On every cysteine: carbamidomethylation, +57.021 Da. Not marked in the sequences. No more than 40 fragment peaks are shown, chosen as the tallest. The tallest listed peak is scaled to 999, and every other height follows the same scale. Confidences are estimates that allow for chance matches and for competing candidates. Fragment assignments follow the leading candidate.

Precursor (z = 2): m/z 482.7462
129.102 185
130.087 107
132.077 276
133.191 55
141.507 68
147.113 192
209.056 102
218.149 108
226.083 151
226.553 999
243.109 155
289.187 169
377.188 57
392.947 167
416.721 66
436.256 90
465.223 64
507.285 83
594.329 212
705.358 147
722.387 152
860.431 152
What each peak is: 147.11 [y1 +K], 218.15 [y2 +A], 289.19 [y3 +A], 436.26 [y4 +F], 507.29 [y5 +A], 594.33 [y6 +S], 722.39 [y7 +Q], 243.11 [b2 +NQ], 129.10 [y1-H2O], 130.09 [y1-NH3], 705.36 [y7-NH3], 416.72 [y8-H2O²⁺], 226.08 [b2-NH3]
Match: NQQSAFAAK
Reliability: very high, 99%
Other candidates: none close
Chemical formula: C41H65N13O14
Calculated monoisotopic mass: 963.4774 Da
Matched intensity: 48%
Taxon: Fervidobacterium pennivorans
Measured neutral mass: 963.478 Da

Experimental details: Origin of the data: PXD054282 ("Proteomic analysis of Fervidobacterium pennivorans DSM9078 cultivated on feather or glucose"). Sampled organism(s): Fervidobacterium pennivorans DSM 9078. Recorded for this sample: strain: DSM 9078; genome: CP003260. Protein cleavage by trypsin. Mass spectrometer used: Orbitrap Exploris 480.